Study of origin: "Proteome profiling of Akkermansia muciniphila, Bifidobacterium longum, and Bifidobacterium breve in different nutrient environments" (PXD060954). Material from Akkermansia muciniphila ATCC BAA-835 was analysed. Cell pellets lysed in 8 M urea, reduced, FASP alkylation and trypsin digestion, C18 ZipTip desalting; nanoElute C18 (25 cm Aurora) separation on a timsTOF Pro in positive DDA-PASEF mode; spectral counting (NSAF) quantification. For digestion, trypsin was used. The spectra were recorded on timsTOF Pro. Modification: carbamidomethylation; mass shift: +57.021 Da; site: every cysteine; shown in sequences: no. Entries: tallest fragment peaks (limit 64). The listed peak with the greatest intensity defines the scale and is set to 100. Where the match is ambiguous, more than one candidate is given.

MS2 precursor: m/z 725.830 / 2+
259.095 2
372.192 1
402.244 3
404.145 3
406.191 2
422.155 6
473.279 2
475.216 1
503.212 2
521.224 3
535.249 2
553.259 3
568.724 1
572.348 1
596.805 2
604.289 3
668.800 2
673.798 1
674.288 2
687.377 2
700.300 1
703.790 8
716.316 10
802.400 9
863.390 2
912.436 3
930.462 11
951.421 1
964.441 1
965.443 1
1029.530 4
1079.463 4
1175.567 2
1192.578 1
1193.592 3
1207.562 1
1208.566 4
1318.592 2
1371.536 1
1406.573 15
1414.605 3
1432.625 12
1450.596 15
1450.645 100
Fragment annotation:
* 1450.65 = precursor
* 716.32 = y6
* 1079.46 = y9
* 553.26 = y5
* 604.29 = y10++
* 406.19 = y4
* 863.39 = y7
* 535.25 = y5-H2O
* 1318.59 = y11-H2O
* 668.80 = y11++
* 965.44 = y8 M+1
* 964.44 = y8
* 372.19 = b3
* 1207.56 = y10
Suggested sequence: NEKDTFYFDSGK (strong)
Modified residues: none; Formula: C65H91N15O23; Share of listed intensity explained: 52%; Backbone bonds with an ion: 8 of 11; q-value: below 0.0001; Protein match: Phenylalanine--tRNA ligase alpha subunit (pheS, B2UP39); Location: 152-163; Species: Akkermansia muciniphila; Order not fixed by the main ion series: D9-K12